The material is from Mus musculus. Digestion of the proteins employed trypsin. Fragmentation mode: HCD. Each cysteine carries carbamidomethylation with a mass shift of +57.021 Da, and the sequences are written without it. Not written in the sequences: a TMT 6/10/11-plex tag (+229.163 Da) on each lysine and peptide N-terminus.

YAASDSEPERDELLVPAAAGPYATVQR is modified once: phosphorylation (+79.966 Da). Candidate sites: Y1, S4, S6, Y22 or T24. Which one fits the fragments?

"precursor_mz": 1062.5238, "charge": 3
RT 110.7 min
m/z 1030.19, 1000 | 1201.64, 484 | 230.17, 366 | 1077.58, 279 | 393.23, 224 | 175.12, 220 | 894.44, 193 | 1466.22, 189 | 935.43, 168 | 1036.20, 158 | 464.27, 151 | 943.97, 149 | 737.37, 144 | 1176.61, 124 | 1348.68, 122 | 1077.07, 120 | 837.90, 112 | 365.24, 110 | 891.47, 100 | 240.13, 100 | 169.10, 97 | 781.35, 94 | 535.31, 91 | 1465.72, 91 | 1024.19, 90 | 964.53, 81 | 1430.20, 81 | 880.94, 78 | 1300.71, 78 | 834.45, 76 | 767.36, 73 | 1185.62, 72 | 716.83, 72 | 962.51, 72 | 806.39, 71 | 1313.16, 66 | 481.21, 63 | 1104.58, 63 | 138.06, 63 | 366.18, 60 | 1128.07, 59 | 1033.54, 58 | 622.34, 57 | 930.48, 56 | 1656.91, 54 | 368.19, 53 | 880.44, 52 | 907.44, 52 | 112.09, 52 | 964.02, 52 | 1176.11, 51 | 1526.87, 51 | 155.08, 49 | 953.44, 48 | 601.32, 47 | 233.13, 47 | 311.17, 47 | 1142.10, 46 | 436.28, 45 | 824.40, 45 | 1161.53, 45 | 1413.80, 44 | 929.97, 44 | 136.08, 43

S6 is the site: YAASDS[Phospho]EPERDELLVPAAAGPYATVQR. What is seen for b(4) at 622.34 and b(5) at 737.37 fits S6 and does not fit S4. S6, not Y1, is consistent with b(1) at 393.23, b(2) at 464.27 and b(5) at 737.37. S6, not Y22, is consistent with y(8) at 891.47, y(20)++ at 1077.07 and y(12) at 1201.64.

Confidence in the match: 99%
Peaks accounted for:
ion	m/z
y(12)	1201.64
whole tag	230.17
y(20)++ iso1	1077.58
b(1)	393.23
y(1)	175.12
b(14)-H3PO4++	894.44
b(7)-H3PO4	935.43
b(2)	464.27
b(15)-H3PO4++	943.97
b(5)	737.37
y(20)++	1077.07
b(13)-H3PO4++	837.90
a(1)	365.24
y(8)	891.47
int PAA	240.13
int PA	169.10
b(12)-H3PO4++	781.35
b(3)	535.31
y(18)++ iso1	964.53
y(13)	1300.71
y(7)	834.45
b(11)-H3PO4++	716.83
y(9)	962.51
b(6)-H3PO4	806.39
y(11)	1104.58
y(10)	1033.54
b(4)	622.34
int PAAAG	368.19
immonium R-NH3	112.09
y(18)++	964.02
y(15)	1526.87
int GP	155.08
y(12)++	601.32
int PAAA	311.17
a(2)	436.28
b(9)-H3PO4	1161.53
immonium Y	136.08